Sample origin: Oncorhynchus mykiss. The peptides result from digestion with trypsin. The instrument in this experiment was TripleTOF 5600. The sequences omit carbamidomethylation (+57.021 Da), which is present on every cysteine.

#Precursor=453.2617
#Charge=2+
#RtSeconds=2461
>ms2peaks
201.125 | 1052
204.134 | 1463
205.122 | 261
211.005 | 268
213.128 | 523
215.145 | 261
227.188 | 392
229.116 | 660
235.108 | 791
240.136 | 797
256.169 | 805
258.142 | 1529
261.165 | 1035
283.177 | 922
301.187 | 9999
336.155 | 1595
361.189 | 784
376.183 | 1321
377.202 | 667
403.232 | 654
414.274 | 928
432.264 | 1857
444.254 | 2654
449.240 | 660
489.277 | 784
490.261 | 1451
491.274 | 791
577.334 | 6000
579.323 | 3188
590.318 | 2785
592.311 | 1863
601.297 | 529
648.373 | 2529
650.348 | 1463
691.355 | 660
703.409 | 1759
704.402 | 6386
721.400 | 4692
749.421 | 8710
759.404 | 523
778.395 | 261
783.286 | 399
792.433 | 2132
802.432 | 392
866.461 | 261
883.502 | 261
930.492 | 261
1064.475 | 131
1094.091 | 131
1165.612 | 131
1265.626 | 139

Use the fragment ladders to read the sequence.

The precursor appears at m/z 453.2617 with charge 2+; its neutral mass is 904.509 Da.

Stepping through the y ions from the C-terminus, beginning from water plus a proton (19.018):
y2 204.134: +185.116 = possibly G + K
y3 301.187: +97.053 = P
y4 414.274: +113.087 = L/I
y5 577.334: +163.060 = Y
y6 648.373: +71.039 = A
y7 749.421: +101.048 = T
From the final y ion to the full peptide (MH+): 156.10 = possibly R, or G + V

Series: b; read from: N-terminus; start: a proton (1.007):
b 258.142: +257.135 = possibly A + W, or E + K, or R + T
b 759.404: +501.262 = an unresolved gap
Step from the last b ion to MH+ less water: 128.10 = K

From b 759.404, y 204.134 and the neutral mass: 57.01 = G

Sequence with mass gaps: (156.10 Da)TAYLPGK. Read L as L or I.

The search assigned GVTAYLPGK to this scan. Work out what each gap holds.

156.10 = GV (calculated 156.090)
Total: 904.502 Da calculated, 904.509 Da from the precursor.

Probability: 90%
Matched peaks:
ion	m/z
int VT	201.13
y2	204.13
int AY	235.11
b3-H2O	240.14
b3	258.14
y3-H2O	283.18
y3	301.19
int TAY	336.16
y4	414.27
precursor-H2O^2+	444.25
int TAYL	449.24
y5	577.33
y6	648.37
y7	749.42
b8	759.40